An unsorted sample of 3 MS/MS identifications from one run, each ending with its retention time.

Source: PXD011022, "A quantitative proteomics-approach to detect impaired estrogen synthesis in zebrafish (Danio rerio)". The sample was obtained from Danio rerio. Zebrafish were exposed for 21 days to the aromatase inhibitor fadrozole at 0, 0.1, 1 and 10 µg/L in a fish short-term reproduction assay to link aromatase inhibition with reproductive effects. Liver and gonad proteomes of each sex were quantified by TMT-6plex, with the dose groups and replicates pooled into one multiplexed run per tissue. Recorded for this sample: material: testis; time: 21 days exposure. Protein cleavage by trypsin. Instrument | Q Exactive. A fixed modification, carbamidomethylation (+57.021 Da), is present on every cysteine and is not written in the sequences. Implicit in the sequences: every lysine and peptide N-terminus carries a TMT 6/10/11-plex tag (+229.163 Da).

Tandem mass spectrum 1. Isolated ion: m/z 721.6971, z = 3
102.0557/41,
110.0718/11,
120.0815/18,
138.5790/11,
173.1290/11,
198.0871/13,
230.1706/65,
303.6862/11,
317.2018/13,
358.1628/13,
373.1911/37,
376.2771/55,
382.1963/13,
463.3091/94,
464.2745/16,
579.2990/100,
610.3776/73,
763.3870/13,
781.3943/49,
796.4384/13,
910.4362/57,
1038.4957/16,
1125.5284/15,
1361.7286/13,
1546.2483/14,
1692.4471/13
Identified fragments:
579.2990 → b3
463.3091 → y2
610.3776 → y3
230.1706 → cleaved tag
910.4362 → b6
376.2771 → y1
781.3943 → b5
102.0557 → immonium E
120.0815 → immonium F
1038.4957 → b7
464.2745 → b2
1125.5284 → b8
317.2018 → b1
763.3870 → b5-H2O
358.1628 → int(LED)
796.4384 → y5
Suggested sequence: SFDTTEQSLEDAFSK
Chance of being right: 0.99
RT (min): 76.2

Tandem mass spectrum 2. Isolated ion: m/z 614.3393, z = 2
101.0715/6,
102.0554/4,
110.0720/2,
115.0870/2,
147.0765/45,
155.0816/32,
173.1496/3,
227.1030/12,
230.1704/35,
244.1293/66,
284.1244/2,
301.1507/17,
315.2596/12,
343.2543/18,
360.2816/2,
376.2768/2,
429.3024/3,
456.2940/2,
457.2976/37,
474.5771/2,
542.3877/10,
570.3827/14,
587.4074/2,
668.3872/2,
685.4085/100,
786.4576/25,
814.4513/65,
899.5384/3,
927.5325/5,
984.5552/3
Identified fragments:
685.4085 → b4
244.1293 → y2
814.4513 → b5
147.0765 → y1
457.2976 → b2
230.1704 → cleaved tag
155.0816 → int(GP)
786.4576 → a5
343.2543 → b1
301.1507 → y3
570.3827 → b3
227.1030 → y2-NH3
315.2596 → a1
542.3877 → a3
101.0715 → immonium Q
927.5325 → b6
102.0554 → immonium E
984.5552 → b7
429.3024 → a2
899.5384 → a6
668.3872 → b4-NH3
284.1244 → y3-NH3
Suggested sequence: LNIDEIGPQ
Chance of being right: 0.99
RT (min): 45.3

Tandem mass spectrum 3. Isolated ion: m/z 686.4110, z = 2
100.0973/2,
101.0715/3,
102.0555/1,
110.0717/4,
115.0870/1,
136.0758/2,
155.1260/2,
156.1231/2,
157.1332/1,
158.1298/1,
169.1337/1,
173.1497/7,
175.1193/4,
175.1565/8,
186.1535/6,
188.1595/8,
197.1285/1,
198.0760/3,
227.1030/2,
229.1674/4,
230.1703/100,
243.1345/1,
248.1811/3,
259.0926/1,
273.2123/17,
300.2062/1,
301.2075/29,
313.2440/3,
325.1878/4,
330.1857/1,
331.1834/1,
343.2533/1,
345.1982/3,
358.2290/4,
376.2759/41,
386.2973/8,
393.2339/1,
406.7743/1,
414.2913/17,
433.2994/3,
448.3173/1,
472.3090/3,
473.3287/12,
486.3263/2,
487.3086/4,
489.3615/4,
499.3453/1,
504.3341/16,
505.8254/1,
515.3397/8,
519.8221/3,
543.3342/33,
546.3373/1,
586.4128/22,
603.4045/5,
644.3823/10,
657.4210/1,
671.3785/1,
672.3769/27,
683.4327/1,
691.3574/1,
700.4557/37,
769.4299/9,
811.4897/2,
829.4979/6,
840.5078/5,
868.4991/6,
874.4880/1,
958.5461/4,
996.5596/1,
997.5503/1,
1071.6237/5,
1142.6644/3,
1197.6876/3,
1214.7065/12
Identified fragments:
230.1703 → cleaved tag
376.2759 → y1
700.4557 → y4
543.3342 → b3
301.2075 → b1
672.3769 → b4
273.2123 → a1
414.2913 → b2
504.3341 → y2
644.3823 → a4
769.4299 → b5
386.2973 → a2
515.3397 → a3
868.4991 → b6
829.4979 → y5
840.5078 → a6
1071.6237 → y7
603.4045 → y3
958.5461 → y6
487.3086 → y2-NH3
325.1878 → int(PVQ)
101.0715 → immonium Q
486.3263 → y2-H2O
227.1030 → int(EP)
811.4897 → y5-H2O
996.5596 → b7
683.4327 → y4-NH3
197.1285 → int(PV)
169.1337 → int(PV-CO)
102.0555 → immonium E
259.0926 → int(EE)
243.1345 → int(LE)
Suggested sequence: ALEEPVQK
Chance of being right: 0.99
RT (min): 20.8